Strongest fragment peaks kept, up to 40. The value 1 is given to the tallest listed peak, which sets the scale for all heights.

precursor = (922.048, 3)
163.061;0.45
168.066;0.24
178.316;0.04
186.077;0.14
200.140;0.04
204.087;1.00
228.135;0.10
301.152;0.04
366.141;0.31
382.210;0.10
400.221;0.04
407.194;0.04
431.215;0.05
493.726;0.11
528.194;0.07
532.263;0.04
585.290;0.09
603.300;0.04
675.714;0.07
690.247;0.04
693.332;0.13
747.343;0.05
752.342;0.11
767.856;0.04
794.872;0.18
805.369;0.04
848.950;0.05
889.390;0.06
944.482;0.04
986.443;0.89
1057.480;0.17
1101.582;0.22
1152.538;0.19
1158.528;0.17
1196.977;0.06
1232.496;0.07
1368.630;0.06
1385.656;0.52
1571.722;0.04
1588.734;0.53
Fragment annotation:
889.390 → y7
986.443 → y8 +P
493.726 → y8^2+
1057.480 → y9 +A
1158.528 → y10 +T
228.135 → b2 +NL
400.221 → b4 +TA
382.210 → b4-H2O
200.140 → a2
168.066 → HexNAc-2H2O
186.077 → HexNAc-H2O
204.087 → HexNAc
366.141 → HexHexNAc
528.194 → Hex2HexNAc
693.332 → Y0^2+
794.872 → Y1^2+
1385.656 → Y0
1588.734 → Y1
Leading candidate: N(+1378.48)LTAPPEC(+57.02)HLAY (strong)
Molecular formula: C113H178N18O59S
Backbone bonds with an ion: 4 of 11
From protein: Uromodulin (UMOD, P07911)
Protein positions: 275-286
Order not fixed by the main ion series: N1-L2, P6-Y12

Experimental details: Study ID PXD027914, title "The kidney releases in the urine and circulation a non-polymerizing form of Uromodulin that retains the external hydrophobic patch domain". The material is from Homo sapiens. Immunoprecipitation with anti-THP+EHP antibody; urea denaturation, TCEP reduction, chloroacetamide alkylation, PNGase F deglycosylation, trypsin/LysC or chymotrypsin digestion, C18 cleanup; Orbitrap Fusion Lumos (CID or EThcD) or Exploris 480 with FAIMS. Sample details: method: Orbitrap Fusion Lumos, chymotrypsin digest, EThcD. Protein cleavage by chymotrypsin. MS2 fragmentation method: HCD.